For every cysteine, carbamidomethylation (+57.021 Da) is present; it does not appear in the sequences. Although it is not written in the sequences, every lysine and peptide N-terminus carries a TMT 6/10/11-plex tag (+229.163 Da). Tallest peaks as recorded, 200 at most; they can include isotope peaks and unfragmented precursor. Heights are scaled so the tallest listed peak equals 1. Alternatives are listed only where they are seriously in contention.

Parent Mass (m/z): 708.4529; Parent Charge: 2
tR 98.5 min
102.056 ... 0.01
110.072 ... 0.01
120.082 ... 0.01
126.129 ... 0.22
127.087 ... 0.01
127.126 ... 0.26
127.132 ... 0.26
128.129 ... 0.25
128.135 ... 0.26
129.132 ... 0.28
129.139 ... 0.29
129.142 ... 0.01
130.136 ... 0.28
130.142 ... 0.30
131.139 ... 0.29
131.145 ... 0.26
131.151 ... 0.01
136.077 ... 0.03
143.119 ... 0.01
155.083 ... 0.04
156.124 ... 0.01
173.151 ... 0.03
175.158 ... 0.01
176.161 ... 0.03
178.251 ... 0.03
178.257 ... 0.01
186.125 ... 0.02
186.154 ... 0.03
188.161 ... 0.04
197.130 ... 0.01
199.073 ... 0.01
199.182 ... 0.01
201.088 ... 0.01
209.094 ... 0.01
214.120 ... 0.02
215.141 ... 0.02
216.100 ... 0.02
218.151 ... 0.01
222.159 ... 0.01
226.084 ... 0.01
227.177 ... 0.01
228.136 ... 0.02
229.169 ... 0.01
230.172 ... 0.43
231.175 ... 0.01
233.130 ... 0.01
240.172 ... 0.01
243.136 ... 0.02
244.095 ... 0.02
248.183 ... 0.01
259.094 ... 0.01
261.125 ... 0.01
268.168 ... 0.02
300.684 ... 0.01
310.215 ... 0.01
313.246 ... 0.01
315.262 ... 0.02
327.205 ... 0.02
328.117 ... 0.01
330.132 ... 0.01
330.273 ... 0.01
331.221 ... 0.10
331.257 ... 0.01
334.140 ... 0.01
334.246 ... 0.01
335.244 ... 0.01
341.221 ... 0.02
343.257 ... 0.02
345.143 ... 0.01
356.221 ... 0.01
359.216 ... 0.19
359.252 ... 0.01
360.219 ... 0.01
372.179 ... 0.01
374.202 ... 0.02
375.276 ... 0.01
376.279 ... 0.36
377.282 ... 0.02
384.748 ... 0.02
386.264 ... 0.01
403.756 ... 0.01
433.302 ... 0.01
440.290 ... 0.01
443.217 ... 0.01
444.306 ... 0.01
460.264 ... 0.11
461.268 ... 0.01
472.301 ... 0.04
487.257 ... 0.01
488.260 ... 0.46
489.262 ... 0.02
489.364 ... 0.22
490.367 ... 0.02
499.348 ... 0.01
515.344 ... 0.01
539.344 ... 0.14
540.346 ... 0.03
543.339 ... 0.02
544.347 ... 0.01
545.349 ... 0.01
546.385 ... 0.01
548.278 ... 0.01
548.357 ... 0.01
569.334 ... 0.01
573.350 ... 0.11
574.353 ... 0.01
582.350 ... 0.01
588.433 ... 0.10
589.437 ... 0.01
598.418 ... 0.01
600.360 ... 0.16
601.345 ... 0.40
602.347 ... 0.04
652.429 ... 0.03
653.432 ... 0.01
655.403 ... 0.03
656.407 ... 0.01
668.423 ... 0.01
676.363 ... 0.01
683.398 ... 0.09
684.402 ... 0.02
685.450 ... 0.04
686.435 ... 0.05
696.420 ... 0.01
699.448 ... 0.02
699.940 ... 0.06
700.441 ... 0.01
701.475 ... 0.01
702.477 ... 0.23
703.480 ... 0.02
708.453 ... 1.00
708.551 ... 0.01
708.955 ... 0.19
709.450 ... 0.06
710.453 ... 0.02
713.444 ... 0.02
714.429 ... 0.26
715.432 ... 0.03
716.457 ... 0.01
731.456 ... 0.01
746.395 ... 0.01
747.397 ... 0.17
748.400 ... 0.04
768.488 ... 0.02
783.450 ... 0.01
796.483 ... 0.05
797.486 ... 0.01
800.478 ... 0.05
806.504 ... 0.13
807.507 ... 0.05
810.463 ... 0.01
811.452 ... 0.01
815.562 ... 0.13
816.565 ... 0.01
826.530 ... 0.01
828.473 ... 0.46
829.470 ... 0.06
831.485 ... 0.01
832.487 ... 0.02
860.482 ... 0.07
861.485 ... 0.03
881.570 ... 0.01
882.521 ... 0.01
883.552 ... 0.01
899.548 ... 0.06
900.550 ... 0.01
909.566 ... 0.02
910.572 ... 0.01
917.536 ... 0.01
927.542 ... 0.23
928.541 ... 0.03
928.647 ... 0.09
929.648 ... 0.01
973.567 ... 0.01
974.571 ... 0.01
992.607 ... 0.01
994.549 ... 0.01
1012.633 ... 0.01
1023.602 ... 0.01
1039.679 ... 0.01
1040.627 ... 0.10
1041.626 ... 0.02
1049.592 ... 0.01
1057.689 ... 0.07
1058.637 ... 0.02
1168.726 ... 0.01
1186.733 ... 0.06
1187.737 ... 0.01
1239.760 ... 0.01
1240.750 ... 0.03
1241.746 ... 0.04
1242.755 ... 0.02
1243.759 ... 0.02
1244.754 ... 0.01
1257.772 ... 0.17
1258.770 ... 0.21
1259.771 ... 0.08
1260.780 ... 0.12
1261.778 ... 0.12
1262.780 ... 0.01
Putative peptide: EELINVLK (0.99)
Modifications: only the fixed ones
Elemental formula: C59[13C]8H116N12[15N]2O18
Monoisotopic mass: 1414.8801 Da
Bond coverage: 7 of 7
Precursor neutral mass: 1414.891 Da
Residues the ladder does not order: none
Fragment assignments: 708.453 -> prec(2+); 488.260 -> b2; 828.473 -> b5; 230.172 -> cleaved tag; 601.345 -> b3; 376.279 -> y1; 130.142 -> reporter ion; 131.139 -> reporter ion; 129.139 -> reporter ion; 129.132 -> reporter ion; 130.136 -> reporter ion; 131.145 -> reporter ion; 127.132 -> reporter ion; 714.429 -> b4; 127.126 -> reporter ion; 128.135 -> reporter ion; 128.129 -> reporter ion; 927.542 -> b6; 702.477 -> y4; 126.129 -> reporter ion; 489.364 -> y2; 708.955 -> prec(2+) 13C; 359.216 -> b1; 815.562 -> y5; 460.264 -> a2; 573.350 -> a3; 331.221 -> a1; 1040.627 -> b7; 588.433 -> y3; 928.647 -> y6; 1057.689 -> y7; 829.470 -> b5 13C; 899.548 -> a6; 699.940 -> prec-17(2+); 686.435 -> a4; 800.478 -> a5; 602.347 -> b3 13C; 685.450 -> y4-17; 928.541 -> b6 13C; 715.432 -> b4 13C; 228.136 -> internal IN; 489.262 -> b2 13C; 1041.626 -> b7 13C; 377.282 -> y1 13C; 215.141 -> internal EL-28; 703.480 -> y4 13C; 699.448 -> prec-18(2+); 341.221 -> internal LIN; 186.125 -> internal NV-28; 243.136 -> internal EL; 327.205 -> internal INV; 490.367 -> y2 13C; 214.120 -> internal NV; 816.565 -> y5 13C; 231.175 -> cleaved tag 13C; 700.441 -> prec-17(2+) 13C; 199.182 -> internal LI-28; 1012.633 -> a7; 929.648 -> y6 13C; 1039.679 -> y7-18; 574.353 -> a3 13C; 359.252 -> y1-17; 810.463 -> b5-18; 440.290 -> internal LINV; 811.452 -> b5-17; 589.437 -> y3 13C; 360.219 -> b1 13C; 102.056 -> imm. E; 129.142 -> reporter ion; 461.268 -> a2 13C; 1023.602 -> b7-17; 900.550 -> a6 13C; 131.151 -> reporter ion; 227.177 -> internal LI; 696.420 -> b4-18; 356.221 -> internal ELI
Probable second peptide in the scan: LEAGM(+15.99)ILTNEPGIYK [z=3] - 472.301 -> b2; 539.344 -> y2; 543.339 -> b3; 600.360 -> b4; 652.429 -> y3; 709.450 -> y4; 747.397 -> b5; 806.504 -> y5; 860.482 -> b6; 973.567 -> b7; 1049.592 -> y7

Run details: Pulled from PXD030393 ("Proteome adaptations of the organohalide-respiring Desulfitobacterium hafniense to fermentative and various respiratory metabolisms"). The sample derives from Desulfitobacterium hafniense DCB-2. Recorded for this sample: strain: DCB-2; material: cells; extract: OFF-Gel peptide fraction; fraction: 01. Proteolysis was carried out with trypsin. The measurements used Orbitrap Fusion Lumos as the mass spectrometer and HCD for fragmentation.